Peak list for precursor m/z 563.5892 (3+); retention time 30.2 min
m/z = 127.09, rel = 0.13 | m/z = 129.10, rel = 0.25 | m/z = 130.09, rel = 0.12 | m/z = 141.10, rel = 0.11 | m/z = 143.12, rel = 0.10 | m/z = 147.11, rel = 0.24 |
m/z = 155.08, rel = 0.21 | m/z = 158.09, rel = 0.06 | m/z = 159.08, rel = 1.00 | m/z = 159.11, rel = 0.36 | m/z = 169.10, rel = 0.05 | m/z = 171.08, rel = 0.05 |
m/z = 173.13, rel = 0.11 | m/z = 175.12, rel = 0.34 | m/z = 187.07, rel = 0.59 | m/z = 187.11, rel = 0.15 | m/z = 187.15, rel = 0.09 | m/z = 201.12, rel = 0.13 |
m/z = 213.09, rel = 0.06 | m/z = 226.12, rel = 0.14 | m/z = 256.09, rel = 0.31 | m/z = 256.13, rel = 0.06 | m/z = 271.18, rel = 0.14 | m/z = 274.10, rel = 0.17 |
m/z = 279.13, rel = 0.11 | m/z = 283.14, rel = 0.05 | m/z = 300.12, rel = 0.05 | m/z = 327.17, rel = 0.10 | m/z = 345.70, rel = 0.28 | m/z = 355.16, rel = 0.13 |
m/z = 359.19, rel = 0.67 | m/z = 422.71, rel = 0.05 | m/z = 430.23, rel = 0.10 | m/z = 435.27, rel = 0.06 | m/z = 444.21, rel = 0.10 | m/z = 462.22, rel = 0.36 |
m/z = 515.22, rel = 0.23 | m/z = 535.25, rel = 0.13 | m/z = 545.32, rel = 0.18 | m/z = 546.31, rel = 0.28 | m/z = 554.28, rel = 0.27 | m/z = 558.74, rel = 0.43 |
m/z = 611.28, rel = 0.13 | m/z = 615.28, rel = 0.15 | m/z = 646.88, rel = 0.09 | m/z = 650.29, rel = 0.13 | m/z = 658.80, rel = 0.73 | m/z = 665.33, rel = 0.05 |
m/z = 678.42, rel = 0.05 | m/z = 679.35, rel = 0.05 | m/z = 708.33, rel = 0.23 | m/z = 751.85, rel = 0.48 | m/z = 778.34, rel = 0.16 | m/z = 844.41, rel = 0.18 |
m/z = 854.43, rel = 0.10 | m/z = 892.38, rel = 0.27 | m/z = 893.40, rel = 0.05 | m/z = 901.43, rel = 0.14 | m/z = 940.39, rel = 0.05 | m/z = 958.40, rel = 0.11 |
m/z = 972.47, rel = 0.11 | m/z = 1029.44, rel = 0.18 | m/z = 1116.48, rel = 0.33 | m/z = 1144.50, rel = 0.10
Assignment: N[+0.9840]ASVSISHNSC[+57.0215]TAPDK
Confidence: firm
Modifications: deamidation on N1 and carbamidomethylation on C11
Chemical formula: C67H109N21O28S
Calculated monoisotopic mass: 1687.7472 Da
Share of listed intensity explained: 63%
Protein: Receptor-type tyrosine-protein phosphatase C (PTPRC, P08575)
Residues: 278-293
Taxon: Homo sapiens
Observed mass: 1687.746 Da
Stretches of unproven order: N1-A2, S10-T12, P14-D15
Matched peaks:
| m/z | ion |
|---|---|
| 129.10 | y1-H2O |
| 130.09 | y1-NH3 |
| 141.10 | int. AP-CO |
| 147.11 | y1 |
| 159.08 | a2 |
| 159.11 | int. SV-CO |
| 169.10 | int. AP |
| 173.13 | int. SI-CO |
| 187.07 | b2 |
| 187.11 | int. SV |
| 201.12 | int. SI |
| 213.09 | int. PD |
| 256.09 | b3-H2O |
| 274.10 | b3 |
| 355.16 | b4-H2O |
| 359.19 | y3 |
| 430.23 | y4 |
| 515.22 | y9^2+ |
| 558.74 | y10^2+ |
| 615.28 | y11^2+ |
| 650.29 | y12-NH3^2+ |
| 658.80 | y12^2+ |
| 708.33 | y13^2+ |
| 751.85 | y14^2+ |
| 778.34 | y7 |
| 892.38 | y8 |
| 1029.44 | y9 |
| 1116.48 | y10 |

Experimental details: This sample is of Homo sapiens origin. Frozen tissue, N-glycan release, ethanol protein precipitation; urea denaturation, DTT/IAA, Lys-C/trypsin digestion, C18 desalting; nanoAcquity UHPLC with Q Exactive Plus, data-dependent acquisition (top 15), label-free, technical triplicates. Sample conditions: material: lung tissue; clinical group: adjacent non-malignant lung tissue; method: nanoLC-MS/MS, Q Exactive Plus, data-dependent, label-free. Proteins were proteolysed with trypsin. For these spectra the fragmentation method was HCD.